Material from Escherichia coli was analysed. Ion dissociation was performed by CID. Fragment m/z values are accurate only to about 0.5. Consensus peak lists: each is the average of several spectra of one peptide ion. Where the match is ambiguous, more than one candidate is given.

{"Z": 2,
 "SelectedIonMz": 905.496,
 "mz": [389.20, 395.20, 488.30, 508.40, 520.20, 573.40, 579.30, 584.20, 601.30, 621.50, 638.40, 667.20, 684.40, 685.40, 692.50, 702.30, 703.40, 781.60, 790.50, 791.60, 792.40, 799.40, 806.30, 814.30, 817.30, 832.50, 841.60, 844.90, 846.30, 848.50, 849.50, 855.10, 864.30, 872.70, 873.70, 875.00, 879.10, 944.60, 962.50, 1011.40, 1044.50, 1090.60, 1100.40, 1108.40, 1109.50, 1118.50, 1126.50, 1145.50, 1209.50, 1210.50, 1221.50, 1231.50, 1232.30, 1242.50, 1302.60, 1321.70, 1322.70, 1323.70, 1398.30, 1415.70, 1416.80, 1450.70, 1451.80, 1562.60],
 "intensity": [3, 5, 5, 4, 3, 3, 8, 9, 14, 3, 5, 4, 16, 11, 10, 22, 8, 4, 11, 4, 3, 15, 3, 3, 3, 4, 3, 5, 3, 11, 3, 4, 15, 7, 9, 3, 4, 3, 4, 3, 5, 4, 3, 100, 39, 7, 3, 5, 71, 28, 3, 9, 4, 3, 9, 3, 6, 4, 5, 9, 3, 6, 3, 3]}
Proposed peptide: LVM[+15.9949]QLTPYGVLALM[+15.9949]TK
Certainty: 99%
Close rivals: none
PTMs: oxidation on M3 and oxidation on M14; Theoretical neutral mass: 1808.9780 Da; Backbone bonds with an ion: 11 of 15; Protein: L-cystine transporter TcyP (tcyP, P77529); Protein positions: 232-247; Organism: Escherichia coli; Residues whose order the peaks leave open: L1-M3, G9-V10, T15-K16
Fragment matches: {"y3": 395.20, "y5": 579.30, "y6": 692.50, "y8": 848.50, "y9": 1011.40, "y10": 1108.40, "y11": 1209.50, "y12": 1322.70, "y13": 1450.70, "b4": 488.30, "b5": 601.30, "b6": 702.30, "b7": 799.40, "b8": 962.50, "b10": 1118.50, "b11": 1231.50, "b12": 1302.60, "b13": 1415.70, "b14": 1562.60, "y14-H2O++": 790.50, "b5-NH3": 584.20, "b6-H2O": 684.40, "b10-H2O": 1100.40, "a5": 573.40, "b6 isotope": 703.40, "y8 isotope": 849.50, "y10 isotope": 1109.50, "y11 isotope": 1210.50, "b11 isotope": 1232.30, "y12 isotope": 1323.70, "b13 isotope": 1416.80, "y13 isotope": 1451.80}